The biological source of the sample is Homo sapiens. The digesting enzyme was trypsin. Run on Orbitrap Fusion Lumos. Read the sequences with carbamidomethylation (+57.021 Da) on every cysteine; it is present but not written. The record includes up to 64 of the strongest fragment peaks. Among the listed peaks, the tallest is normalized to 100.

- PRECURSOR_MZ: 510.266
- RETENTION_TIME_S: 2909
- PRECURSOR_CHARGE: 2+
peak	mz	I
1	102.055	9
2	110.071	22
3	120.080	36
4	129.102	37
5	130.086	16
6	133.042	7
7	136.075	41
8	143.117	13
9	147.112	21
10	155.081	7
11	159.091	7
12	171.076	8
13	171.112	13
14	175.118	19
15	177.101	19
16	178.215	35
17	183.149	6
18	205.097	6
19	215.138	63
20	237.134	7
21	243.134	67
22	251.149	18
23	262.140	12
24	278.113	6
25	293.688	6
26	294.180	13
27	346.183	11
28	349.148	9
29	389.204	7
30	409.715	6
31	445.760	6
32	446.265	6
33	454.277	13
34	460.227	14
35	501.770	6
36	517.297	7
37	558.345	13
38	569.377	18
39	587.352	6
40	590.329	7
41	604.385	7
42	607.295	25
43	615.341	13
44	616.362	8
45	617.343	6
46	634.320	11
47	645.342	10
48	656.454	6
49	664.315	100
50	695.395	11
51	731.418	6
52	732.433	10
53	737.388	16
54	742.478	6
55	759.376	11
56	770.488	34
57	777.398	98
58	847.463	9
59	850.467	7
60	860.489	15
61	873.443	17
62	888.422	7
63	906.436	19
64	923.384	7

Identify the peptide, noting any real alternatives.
{"LEIGFNGNR": 0.99}

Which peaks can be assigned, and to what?
102.055 is immonium E | 120.080 is immonium F | 143.117 is int(IG-CO) | 171.112 is int(IG) | 175.118 is y1 | 177.101 is int(GF-CO) | 205.097 is int(GF) | 215.138 is a2 | 243.134 is b2 | 346.183 is y3 | 389.204 is y7²⁺ | 460.227 is y4 | 607.295 is y5 | 664.315 is y6 | 777.398 is y7 | 906.436 is y8

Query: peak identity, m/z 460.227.
Ion: y4. m/z: 460.227. Corresponds to the last 4 residues (NGNR), charge 1+.

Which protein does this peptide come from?
Transmembrane 9 superfamily member 3 (TM9SF3, Q9HD45), residues 161 to 169.

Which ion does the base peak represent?
The peak at m/z 664.315 belongs to y6, i.e. the last 6 residues (GFNGNR), charge 1+.